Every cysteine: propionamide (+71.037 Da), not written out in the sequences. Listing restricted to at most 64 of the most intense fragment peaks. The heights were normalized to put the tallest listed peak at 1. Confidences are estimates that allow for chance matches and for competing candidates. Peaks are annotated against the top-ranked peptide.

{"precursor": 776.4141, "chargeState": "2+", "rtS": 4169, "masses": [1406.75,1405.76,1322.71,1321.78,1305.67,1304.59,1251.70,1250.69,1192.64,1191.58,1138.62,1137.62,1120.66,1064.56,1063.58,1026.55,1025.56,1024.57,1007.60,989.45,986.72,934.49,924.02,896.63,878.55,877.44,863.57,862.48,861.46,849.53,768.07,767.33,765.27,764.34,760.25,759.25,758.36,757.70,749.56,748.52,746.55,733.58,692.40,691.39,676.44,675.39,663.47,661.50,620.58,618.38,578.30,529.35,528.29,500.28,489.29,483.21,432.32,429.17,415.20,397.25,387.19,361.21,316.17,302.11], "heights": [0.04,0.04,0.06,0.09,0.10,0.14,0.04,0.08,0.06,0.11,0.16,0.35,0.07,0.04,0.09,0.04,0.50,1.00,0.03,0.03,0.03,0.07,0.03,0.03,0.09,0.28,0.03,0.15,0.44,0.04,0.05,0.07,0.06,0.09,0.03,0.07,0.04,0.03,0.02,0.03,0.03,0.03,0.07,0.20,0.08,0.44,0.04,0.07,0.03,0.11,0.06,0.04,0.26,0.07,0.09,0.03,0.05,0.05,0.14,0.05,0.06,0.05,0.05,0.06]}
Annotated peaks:
1024.57,y9
1025.56,y9 isotope
861.46,y8
675.39,y7
1137.62,y10
877.44,b7
528.29,b5
691.39,b6
1138.62,y10 isotope
862.48,y8 isotope
415.20,b4
1304.59,b12
1191.58,b11
618.38,y6
1305.67,b12 isotope
878.55,b7 isotope
1063.58,b9
489.29,y5
1321.78,y12
676.44,y7 isotope
1250.69,y11
692.40,b6 isotope
500.28,a5
661.50,y12 2+
934.49,b8
387.19,a4
1192.64,b11 isotope
302.11,b3
1322.71,y12 isotope
361.21,y3
397.25,b4-H2O
432.32,y4
1064.56,b9 isotope
1405.76,b13
529.35,b5 isotope
849.53,a7
663.47,a6
1251.70,y11 isotope
1406.75,b13 isotope
Possible identities:
- VMALIYWGEGAITK - 99%
PTMs: none; Elemental formula: C73H114N16O19S; Mass error: -2.0 ppm; Explained intensity: 85%; Bond coverage: 12 of 13; Observed mass: 1550.814 Da; Stretches of unproven order: V1-M2

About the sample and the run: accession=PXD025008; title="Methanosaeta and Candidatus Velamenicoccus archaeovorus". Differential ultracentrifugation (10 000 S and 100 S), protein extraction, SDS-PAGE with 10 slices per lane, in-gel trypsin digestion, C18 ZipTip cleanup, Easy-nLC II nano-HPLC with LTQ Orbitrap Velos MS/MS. Sample conditions: run type: fraction series; organism: Methanosaeta and Candidatus Velamenicoccus archaeovorus (enrichment culture); material: cells; medium: methanogenic medium with limonene as carbon source; fraction: gel slice 10. The digest was prepared with trypsin. Run on LTQ Orbitrap Velos, fragmented with CID. Fragment masses are of low resolution, good to about 0.5 m/z.